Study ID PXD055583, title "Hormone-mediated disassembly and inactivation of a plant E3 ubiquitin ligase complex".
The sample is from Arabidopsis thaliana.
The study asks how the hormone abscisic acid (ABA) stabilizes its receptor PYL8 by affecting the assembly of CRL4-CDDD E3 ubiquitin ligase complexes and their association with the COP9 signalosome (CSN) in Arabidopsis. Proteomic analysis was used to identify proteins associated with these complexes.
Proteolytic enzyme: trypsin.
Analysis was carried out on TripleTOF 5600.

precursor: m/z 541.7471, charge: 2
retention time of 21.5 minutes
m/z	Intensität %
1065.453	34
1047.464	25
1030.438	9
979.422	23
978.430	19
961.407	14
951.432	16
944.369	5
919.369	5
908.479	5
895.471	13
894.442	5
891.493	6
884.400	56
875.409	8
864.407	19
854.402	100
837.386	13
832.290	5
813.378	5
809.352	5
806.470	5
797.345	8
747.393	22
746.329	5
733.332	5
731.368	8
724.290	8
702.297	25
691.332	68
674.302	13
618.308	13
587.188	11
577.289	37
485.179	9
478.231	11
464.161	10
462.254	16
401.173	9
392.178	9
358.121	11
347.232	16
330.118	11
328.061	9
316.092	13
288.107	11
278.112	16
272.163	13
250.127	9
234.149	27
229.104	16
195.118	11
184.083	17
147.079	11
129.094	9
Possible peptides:
1) NNYNDDLSK, probability 99%
Monoisotopic mass: 1081.4676 Da
Precursor mass error: +11.1 ppm
Share of listed intensity explained: 35%
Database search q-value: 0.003
Peak identities:
y2	234.149
y3	347.232
y4	462.254
y5	577.289
y6-17	674.302
y6	691.332
y7-17	837.386
y7	854.402
b8-17	919.369
y8-17	951.432